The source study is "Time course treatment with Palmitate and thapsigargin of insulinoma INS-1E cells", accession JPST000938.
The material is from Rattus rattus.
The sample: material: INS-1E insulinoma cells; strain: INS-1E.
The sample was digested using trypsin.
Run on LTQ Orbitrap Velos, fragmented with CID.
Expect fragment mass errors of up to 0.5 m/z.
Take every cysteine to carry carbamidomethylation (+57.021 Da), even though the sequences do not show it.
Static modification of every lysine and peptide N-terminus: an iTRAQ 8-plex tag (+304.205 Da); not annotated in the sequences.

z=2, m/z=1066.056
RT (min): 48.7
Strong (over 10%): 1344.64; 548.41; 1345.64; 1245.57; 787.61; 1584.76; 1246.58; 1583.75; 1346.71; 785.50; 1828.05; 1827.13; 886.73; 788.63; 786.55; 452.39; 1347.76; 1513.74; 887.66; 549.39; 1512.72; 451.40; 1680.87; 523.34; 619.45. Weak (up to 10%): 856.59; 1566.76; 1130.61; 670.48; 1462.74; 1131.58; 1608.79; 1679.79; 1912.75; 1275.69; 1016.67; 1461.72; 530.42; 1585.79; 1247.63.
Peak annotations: 451.40 is y1, 452.39 is b1, 523.34 is b2, 530.42 is y2-H2O, 548.41 is y2, 549.39 is y2+i, 619.45 is y3, 670.48 is b3, 785.50 is b4, 786.55 is b4+i, 787.61 is y5, 788.63 is y5+i, 856.59 is b5, 886.73 is y6, 887.66 is y6+i, 1016.67 is b6, 1130.61 is b7, 1131.58 is b7+i, 1245.57 is b8, 1246.58 is b8+i, 1275.69 is y9, 1344.64 is b9, 1345.64 is b9+i, 1346.71 is y10, 1347.76 is y10+i, 1461.72 is y11, 1512.72 is b11, 1513.74 is b11+i, 1566.76 is b12-NH3, 1583.75 is b12, 1584.76 is b12+i, 1608.79 is y12, 1679.79 is y13, 1680.87 is b13
Candidate: FAFDACNDVPAAPK, probability 0.99
Formula: C82[13C]14H147N23[15N]2O27S | Calculated mass: 2130.1029 Da | Intensity explained: 92% | Backbone bonds with an ion: 12 of 13 | Observed mass: 2130.097 Da